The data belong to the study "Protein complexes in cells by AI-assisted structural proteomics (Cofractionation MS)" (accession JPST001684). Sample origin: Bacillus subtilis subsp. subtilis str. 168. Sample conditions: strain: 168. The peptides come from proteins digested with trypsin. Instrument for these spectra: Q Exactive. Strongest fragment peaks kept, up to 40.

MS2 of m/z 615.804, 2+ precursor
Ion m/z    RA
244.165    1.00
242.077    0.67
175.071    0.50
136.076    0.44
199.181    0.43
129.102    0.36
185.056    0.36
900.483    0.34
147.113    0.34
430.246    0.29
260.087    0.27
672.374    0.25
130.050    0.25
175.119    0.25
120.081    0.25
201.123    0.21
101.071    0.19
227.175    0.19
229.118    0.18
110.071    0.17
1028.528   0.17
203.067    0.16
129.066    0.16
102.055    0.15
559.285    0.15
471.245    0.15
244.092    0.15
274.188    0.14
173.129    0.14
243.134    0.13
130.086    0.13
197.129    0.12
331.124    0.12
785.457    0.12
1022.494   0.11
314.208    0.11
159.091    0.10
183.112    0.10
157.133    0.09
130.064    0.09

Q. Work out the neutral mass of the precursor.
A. The expression (m/z − 1.00728) × 2 evaluates to 1229.593 Da.

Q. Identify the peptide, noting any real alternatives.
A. DSGADLIEWPK
P(correct): 99%

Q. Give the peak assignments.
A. 101.071 -> int(GA-CO), 102.055 -> Imm-E, 129.066 -> int(GA), 129.102 -> y1-H2O, 130.086 -> y1-NH3, 147.113 -> y1, 159.091 -> Imm-W, 175.071 -> a2, 185.056 -> b2-H2O, 199.181 -> int(LI-CO), 201.123 -> int(DL-CO), 203.067 -> b2, 227.175 -> int(LI), 229.118 -> int(DL), 242.077 -> b3-H2O, 243.134 -> int(IE), 244.092 -> int(GAD), 244.165 -> y2, 260.087 -> b3, 331.124 -> b4, 430.246 -> y3, 471.245 -> int(DLIE), 559.285 -> y4, 672.374 -> y5, 785.457 -> y6, 900.483 -> y7